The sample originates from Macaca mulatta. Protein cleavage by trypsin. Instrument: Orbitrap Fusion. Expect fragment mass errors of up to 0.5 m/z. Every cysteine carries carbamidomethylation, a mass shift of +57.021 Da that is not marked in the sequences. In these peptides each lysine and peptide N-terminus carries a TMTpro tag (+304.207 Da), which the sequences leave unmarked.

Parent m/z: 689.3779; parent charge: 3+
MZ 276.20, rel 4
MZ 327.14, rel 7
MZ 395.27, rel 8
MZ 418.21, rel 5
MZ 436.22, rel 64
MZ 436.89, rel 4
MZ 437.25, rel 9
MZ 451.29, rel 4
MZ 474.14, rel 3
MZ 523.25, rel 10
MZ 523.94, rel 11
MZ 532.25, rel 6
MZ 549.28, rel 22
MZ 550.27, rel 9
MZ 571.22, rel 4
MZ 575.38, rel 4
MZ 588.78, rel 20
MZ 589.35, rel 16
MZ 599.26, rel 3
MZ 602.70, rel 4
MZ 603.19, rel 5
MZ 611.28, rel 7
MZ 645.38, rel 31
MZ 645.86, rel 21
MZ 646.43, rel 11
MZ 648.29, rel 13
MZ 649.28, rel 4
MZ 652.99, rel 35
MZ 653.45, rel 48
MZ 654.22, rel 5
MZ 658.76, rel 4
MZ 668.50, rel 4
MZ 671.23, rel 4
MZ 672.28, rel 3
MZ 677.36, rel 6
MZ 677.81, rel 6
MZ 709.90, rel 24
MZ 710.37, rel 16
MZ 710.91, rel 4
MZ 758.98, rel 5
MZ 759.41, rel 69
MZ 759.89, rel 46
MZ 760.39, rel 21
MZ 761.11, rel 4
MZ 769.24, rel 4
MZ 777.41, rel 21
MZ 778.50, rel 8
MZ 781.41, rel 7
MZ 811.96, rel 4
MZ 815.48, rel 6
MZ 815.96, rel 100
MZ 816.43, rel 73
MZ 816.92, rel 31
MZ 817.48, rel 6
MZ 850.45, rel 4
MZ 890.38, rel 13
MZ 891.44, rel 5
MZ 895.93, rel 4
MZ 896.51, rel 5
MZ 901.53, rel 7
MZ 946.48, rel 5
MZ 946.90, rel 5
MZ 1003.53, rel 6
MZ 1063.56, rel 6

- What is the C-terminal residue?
  Arginine, symbol R.

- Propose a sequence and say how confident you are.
  GLGTDESVLIEVLCTR (99%)

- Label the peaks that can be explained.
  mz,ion
276.20,y2 +TR
436.22,y3 +C
549.28,y4 +L
648.29,y5 +V
777.41,y6 +E
890.38,y7 +I
1003.53,y8 +L
1063.56,b8
588.78,b9²⁺ +L
645.38,b10²⁺ +I
709.90,b11²⁺ +E
759.41,b12²⁺ +V
815.96,b13²⁺ +L
895.93,b14²⁺ +C
418.21,y3-H2O
523.25,b8-H2O²⁺
550.27,y4+i
649.28,y5+i
778.50,y6+i
891.44,y7+i

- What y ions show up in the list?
  y2, y3, y4, y5, y6, y7 and y8.

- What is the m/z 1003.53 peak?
  The signal at m/z 1003.53 is annotated y8: the last 8 residues (LIEVLCTR), charge 1+.

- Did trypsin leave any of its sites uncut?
  No missed cleavages.

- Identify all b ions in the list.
  b8, b9, b10, b11, b12, b13 and b14.